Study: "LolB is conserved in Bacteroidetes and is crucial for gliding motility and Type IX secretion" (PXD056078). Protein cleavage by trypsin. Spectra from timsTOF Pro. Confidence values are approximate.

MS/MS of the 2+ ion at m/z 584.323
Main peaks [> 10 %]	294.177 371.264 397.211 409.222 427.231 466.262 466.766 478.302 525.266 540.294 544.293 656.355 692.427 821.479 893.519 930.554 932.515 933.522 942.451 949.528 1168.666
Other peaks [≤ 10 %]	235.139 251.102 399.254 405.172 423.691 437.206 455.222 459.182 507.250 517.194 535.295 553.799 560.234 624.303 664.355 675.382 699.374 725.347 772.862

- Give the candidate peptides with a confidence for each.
  AFQETIAIFK
Confidence: 99%
Alternative assignments: -

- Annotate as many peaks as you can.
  [(294.177, "y(2)"), (478.302, "y(4)"), (692.427, "y(6)"), (821.479, "y(7)"), (949.528, "y(8)"), (932.515, "y(8)-NH3"), (466.262, "y(8)-H2O^2"), (466.766, "y(8)-NH3^2"), (540.294, "y(9)-NH3^2"), (459.182, "b(4)-NH3"), (560.234, "b(5)-NH3"), (399.254, "TIAI internal"), (405.172, "FQE internal")]

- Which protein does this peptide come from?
  Chloramphenicol-sensitive protein RarD (SAMN05444388_104190, A0A1M5MIE6), residues 58 to 67.

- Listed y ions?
  y2, y4, y6, y7 and y8.

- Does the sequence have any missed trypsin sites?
  No.

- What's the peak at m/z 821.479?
  m/z 821.479 is identified as y(7), representing the last 7 residues (ETIAIFK), charge 1+.